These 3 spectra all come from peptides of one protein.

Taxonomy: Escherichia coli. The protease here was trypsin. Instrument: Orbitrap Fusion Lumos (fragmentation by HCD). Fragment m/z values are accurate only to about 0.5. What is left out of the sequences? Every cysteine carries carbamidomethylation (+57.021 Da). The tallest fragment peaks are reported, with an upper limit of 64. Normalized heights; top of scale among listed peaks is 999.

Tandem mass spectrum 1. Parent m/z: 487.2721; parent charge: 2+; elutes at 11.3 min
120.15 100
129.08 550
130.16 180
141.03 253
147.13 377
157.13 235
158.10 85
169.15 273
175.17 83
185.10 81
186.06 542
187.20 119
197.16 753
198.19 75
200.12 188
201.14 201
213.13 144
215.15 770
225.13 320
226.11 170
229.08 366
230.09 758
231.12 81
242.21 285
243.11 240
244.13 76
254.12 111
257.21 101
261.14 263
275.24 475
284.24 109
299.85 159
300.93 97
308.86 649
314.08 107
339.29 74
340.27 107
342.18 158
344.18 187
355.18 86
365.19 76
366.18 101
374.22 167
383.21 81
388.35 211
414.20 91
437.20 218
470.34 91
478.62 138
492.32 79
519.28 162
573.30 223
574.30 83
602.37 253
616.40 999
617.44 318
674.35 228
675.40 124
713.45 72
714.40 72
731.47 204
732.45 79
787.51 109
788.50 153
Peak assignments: y1 = 147.13, y2 = 275.24, y3 = 388.35, y4 = 519.28, y5 = 616.40, y5(2+) = 308.86, y6 = 731.47, b2 = 243.11, y1-H2O = 129.08, y2-H2O = 257.21, y6-H2O = 713.45, b2-H2O = 225.13, b3-H2O = 340.27, b4-H2O = 437.20, a2 = 215.15, y5+i = 617.44, y6+i = 732.45
Top candidate: ELDPMIKK [99%]

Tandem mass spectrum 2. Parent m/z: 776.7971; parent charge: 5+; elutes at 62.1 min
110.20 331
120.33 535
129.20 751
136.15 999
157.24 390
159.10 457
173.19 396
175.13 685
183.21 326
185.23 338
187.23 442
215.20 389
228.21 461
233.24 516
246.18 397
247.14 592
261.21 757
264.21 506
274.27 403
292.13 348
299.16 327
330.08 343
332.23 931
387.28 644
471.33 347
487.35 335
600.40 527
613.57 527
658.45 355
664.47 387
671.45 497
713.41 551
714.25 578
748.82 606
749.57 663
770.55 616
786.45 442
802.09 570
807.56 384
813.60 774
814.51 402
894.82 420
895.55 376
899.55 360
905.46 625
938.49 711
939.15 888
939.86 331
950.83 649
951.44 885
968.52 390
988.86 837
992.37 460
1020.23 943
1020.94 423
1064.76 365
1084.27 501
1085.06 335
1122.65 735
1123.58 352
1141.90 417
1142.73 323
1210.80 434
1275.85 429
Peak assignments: y1 = 175.13, y3 = 387.28, y5 = 658.45, y16(2+) = 938.49, y17(2+) = 1020.23, y18(2+) = 1084.27, y19(2+) = 1141.90, y21(2+) = 1275.85, b2 = 292.13, a2 = 264.21, imm. H = 110.20, imm. Y = 136.15
Top candidate: QYITALNIIHYMHDKYSYEASLMALHDRDVIR [90%]

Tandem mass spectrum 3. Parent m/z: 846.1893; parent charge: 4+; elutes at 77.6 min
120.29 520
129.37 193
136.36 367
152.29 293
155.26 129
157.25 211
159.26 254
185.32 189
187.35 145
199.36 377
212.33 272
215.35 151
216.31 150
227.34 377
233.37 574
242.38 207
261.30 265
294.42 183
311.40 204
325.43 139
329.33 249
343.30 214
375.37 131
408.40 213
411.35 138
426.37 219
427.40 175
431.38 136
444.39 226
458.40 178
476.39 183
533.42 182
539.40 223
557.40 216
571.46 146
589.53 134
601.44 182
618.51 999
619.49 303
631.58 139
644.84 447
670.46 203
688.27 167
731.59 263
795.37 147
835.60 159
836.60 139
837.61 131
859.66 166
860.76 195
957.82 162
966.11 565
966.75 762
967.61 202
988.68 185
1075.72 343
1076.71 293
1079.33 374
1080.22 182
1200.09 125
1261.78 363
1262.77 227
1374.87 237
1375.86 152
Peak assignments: y2 = 294.42, y3 = 408.40, y5 = 618.51, y6 = 731.59, y7 = 859.66, y8 = 988.68, y9 = 1075.72, y10 = 1261.78, y10(2+) = 631.58, y11 = 1374.87, y11(2+) = 688.27, y14(2+) = 860.76, y16(2+) = 966.11, y16(3+) = 644.84, y18(2+) = 1079.33, y21(2+) = 1200.09, b2 = 261.30, b3 = 375.37, b4 = 476.39, b5 = 589.53, y5-NH3 = 601.44, b4-H2O = 458.40, b5-H2O = 571.46, b7-H2O = 835.60, a2 = 233.37, imm. F = 120.29, imm. Y = 136.36, imm. W = 159.26, y5+i = 619.49, y9+i = 1076.71, y10+i = 1262.77, y11+i = 1375.86
Top candidate: FLNTLYTMGPSPEPNMTILWSEKLPLNFK [99%]

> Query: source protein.
Formate acetyltransferase 1 (pflB, P09373).

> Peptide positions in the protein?
ELDPMIKK (129-136), FLNTLYTMGPSPEPNMTILWSEKLPLNFK (357-385), QYITALNIIHYMHDKYSYEASLMALHDRDVIR (490-521).

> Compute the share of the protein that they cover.
Residue count: 69 covered of 760 total (9%).